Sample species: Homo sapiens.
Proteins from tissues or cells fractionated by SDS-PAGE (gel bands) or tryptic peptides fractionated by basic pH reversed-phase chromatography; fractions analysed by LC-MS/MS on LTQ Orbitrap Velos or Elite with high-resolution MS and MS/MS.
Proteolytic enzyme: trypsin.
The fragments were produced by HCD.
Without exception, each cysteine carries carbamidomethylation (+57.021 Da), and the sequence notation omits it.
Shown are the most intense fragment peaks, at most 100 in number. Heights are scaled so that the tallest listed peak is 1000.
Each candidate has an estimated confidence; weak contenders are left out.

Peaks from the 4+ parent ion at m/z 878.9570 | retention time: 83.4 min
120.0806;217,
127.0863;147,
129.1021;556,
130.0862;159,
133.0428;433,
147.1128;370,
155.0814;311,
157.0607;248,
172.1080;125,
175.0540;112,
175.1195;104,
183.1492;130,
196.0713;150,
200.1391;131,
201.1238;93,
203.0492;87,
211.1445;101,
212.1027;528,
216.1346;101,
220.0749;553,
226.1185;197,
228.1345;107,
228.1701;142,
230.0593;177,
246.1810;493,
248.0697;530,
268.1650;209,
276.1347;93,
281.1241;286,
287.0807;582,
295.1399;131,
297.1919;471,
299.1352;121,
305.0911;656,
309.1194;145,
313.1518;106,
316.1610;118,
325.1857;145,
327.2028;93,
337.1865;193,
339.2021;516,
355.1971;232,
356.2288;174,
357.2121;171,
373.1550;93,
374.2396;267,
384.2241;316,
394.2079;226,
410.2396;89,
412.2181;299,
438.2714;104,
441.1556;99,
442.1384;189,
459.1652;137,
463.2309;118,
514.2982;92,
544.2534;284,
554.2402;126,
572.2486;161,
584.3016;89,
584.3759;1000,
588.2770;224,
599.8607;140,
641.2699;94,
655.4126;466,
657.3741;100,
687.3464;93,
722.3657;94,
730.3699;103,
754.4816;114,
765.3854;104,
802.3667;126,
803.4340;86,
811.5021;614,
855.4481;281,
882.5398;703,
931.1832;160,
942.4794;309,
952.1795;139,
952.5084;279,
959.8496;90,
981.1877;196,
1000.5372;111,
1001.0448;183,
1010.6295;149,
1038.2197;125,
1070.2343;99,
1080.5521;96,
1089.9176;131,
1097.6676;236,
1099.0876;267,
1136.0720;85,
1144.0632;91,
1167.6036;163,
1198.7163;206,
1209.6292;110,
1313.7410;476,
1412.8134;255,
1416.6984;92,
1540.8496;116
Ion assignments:
y1	147.1128
y2	246.1810
y3	374.2396
y5	584.3759
y6	655.4126
y7	754.4816
y8	811.5021
y9	882.5398
y10	1010.6295
y11	1097.6676
y12	1198.7163
y12²⁺	599.8607
y13	1313.7410
y13²⁺	657.3741
y14	1412.8134
y15³⁺	514.2982
y19²⁺	1000.5372
y27³⁺	952.1795
y28³⁺	981.1877
y31³⁺	1070.2343
b2	248.0697
b3	305.0911
b5	459.1652
b6	572.2486
y1-H2O	129.1021
y1-NH3	130.0862
y2-H2O	228.1701
y3-H2O	356.2288
y3-NH3	357.2121
b2-H2O	230.0593
b3-H2O	287.0807
b5-H2O	441.1556
b6-H2O	554.2402
b7-H2O	641.2699
a1	133.0428
a2	220.0749
a6	544.2534
int(GP-CO)	127.0863
int(GP)	155.0814
int(LP-CO)	183.1492
int(KA)	200.1391
int(LS)	201.1238
int(LP)	211.1445
int(GPG)	212.1027
int(SK)	216.1346
int(PQ)	226.1185
int(NL)	228.1345
int(PGL)	268.1650
int(FQ)	276.1347
int(PQS-H2O)	295.1399
int(SGPG)	299.1352
int(PQS)	313.1518
int(NLP)	325.1857
int(LPQ)	339.2021
int(PGLS)	355.1971
int(APLQ)	410.2396
int(PLQV)	438.2714
int(PQSFQ)	588.2770
int(PQSFQV)	687.3464
immonium F	120.0806
y27³⁺ iso1	952.5084
y19²⁺ iso1	1001.0448
Ranking:
* CSGPGLSPGM[Oxidation]VRANLPQSFQVDTSKAGVAPLQVK (confidence 99%)
Elemental formula: C151H250N44O48S2; Calculated monoisotopic mass: 3511.7916 Da; Explained intensity: 72%; Neutral mass: 3511.799 Da; Residues the ladder does not order: C1-S2, P4-G5, P8-L15, P16-F19, P30-L31